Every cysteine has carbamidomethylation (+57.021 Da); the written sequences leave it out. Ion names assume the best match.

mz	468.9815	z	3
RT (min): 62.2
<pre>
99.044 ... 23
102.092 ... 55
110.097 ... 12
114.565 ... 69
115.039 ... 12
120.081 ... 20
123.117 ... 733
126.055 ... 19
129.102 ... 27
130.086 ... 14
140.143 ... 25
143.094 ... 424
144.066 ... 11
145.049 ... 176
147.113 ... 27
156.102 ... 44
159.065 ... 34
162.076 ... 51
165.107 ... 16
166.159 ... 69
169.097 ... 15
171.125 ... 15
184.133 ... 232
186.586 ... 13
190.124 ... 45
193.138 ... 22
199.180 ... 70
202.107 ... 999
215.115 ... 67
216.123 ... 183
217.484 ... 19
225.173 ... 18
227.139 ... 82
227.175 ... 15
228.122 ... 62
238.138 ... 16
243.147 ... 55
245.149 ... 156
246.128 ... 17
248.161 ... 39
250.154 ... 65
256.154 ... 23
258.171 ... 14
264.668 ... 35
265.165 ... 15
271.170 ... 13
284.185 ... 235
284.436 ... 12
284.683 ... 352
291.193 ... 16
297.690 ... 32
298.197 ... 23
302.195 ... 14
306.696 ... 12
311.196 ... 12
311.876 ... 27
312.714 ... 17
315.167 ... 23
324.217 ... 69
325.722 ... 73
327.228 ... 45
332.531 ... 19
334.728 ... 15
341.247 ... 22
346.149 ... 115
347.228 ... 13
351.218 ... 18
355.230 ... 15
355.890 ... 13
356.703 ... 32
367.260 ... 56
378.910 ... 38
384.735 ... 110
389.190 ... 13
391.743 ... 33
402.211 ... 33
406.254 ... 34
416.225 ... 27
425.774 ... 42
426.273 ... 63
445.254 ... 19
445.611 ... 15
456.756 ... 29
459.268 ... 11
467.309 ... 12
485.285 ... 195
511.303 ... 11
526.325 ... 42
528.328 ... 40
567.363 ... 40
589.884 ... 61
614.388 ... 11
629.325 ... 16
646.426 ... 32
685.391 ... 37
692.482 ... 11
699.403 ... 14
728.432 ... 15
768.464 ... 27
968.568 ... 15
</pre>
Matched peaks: 147.113: y1 +K, 248.161: y2 +T, 347.228: y3 +V, 614.388: y6 +GPL, 589.884: y11^2, 646.426: y12^2 +L, 227.175: b2 +LL, 692.482: b6, 129.102: y1-H2O, 130.086: y1-NH3, 199.180: a2
Proposed peptides:
  LLLRPVVGPLVTK, 90%
Modified residues: none; Protein match: Alpha/beta hydrolase domain-containing protein (Esi_0081_0031, D8LT79)

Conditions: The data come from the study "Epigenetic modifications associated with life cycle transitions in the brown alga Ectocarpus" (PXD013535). The biological material was derived from Ectocarpus siliculosus. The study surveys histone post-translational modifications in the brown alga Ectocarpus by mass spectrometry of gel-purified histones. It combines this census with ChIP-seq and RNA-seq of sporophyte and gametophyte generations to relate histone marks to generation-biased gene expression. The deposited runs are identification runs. Experimental condition: strain: Ec32; material: histones from isolated nuclei; extract: acid-extracted histones, SDS-PAGE gel band, protease digest. Proteolysis: trypsin. MS2 spectra: HCD, acquired on Q Exactive HF-X.